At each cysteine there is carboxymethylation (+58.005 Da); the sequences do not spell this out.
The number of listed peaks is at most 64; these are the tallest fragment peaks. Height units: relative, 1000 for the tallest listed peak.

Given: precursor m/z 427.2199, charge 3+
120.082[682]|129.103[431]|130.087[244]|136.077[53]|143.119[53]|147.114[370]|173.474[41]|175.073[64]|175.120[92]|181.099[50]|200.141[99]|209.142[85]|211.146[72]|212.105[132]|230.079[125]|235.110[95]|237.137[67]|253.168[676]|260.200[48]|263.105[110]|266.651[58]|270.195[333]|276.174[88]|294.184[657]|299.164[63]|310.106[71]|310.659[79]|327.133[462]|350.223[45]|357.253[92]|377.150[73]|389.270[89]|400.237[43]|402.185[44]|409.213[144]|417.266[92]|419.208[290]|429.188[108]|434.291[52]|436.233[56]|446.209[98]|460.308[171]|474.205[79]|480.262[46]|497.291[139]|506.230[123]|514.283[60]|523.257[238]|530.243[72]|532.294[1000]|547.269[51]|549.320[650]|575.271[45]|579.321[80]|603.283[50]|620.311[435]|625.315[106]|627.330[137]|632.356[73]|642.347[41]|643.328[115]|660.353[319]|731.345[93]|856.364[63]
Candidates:
* LRFDQPNDFK: 0.99
Error: +1.7 ppm
Intensity explained: 74%
Bond coverage: 8 of 9
Order not shown by the fragments: L1-R2
Fragment annotation:
- b4, 532.294
- Imm-F, 120.082
- b2-NH3, 253.168
- y2, 294.184
- int(PND), 327.133
- y5, 620.311
- y1-H2O, 129.103
- y1, 147.114
- b2, 270.195
- b5, 660.353
- int(RFD), 419.208
- y1-NH3, 130.087
- y4, 523.257
- y3, 409.213
- int(PN), 212.105
- int(ND), 230.079
- y4-NH3, 506.230
- b5-NH3, 643.328
- int(FD), 263.105
- int(FD-CO), 235.110
- y6-NH3, 731.345
- b3, 417.266
- a3, 389.270
- y2-H2O, 276.174
- y5 2+, 310.659
- int(PNDF), 474.205
- int(NDF), 377.150
- a5, 632.356
- b4-H2O, 514.283
- b4 2+, 266.651
- b7 2+, 436.233
- int(RFDQ), 547.269
- y5-NH3, 603.283
- y9-NH3 2+, 575.271
- b3-NH3, 400.237
- b5-H2O, 642.347

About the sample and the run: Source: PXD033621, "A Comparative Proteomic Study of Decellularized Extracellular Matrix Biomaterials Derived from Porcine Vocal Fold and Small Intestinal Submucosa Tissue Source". This one is from Sus scrofa. Experimental condition: material: small intestinal submucosa; treatment: decellularized (commercial). Protein digestion was performed with trypsin. Acquisition instrument: Orbitrap Fusion.